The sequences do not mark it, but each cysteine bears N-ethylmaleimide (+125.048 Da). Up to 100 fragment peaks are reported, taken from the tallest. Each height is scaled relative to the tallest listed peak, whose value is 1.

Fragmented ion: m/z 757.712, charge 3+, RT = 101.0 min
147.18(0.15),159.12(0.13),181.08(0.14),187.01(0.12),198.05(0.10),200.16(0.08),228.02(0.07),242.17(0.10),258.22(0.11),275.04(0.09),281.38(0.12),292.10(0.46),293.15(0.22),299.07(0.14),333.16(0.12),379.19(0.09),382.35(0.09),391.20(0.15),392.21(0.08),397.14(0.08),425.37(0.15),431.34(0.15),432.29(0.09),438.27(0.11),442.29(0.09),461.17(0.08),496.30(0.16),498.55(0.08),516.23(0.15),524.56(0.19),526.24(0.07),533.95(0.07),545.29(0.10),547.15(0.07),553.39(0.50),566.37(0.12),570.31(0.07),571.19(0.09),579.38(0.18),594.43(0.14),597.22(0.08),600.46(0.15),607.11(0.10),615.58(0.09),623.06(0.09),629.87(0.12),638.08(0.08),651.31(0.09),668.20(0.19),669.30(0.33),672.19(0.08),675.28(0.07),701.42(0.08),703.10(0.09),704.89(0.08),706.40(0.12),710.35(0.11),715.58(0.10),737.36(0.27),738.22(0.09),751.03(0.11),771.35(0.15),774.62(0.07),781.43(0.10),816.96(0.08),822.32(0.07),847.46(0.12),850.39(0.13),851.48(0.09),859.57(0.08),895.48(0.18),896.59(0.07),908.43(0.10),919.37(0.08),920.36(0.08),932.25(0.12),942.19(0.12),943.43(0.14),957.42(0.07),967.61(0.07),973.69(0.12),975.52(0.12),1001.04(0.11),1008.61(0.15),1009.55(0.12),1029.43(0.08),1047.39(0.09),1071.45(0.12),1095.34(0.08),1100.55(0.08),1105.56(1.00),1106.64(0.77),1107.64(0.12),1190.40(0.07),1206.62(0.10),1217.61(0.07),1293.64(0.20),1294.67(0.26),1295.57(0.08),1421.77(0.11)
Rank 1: YQVSSN[+0.9840]GIQSTPLNLATYWK (prob. 95%)
PTMs: deamidation on N6; Precursor neutral mass: 2270.114 Da; Order not shown by the fragments: Y1-Q2, S4-G7, L15-A16
Identified fragments:
ion	m/z
y9	1105.56
y9 13C	1106.64
y9 2+	553.39
b2	292.10
b7	737.36
y11	1293.64
y7	895.48
y3	496.30
y1	147.18
y8	1008.61
b3	391.20
b8	850.39
Imm-W	159.12
y8 13C	1009.55
y2	333.16
y12	1421.77
y10	1206.62
y6	781.43
b7 13C	738.22
b8 13C	851.48
y5-NH3	651.31
b4-NH3	461.17
y4	597.22
y7 13C	896.59
a8	822.32

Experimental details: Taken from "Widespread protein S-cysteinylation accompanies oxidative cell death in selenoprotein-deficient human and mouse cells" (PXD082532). Species in the dataset: Homo sapiens and Mus musculus. In situ TCA precipitation, lysis with NEM thiol blocking, acetone re-precipitation, in-gel trypsin digestion; C18 nanoLC 130-min gradient, Orbitrap Fusion Lumos with FAIMS (-40/-55/-70 V), DDA with HCD and ion-trap MS2. Recorded for this sample: extract: in-gel tryptic digest. Digestion enzyme: trypsin. Acquisition details: instrument Orbitrap Fusion Lumos, fragmentation HCD. The fragment scans are low resolution (about ±0.5 m/z).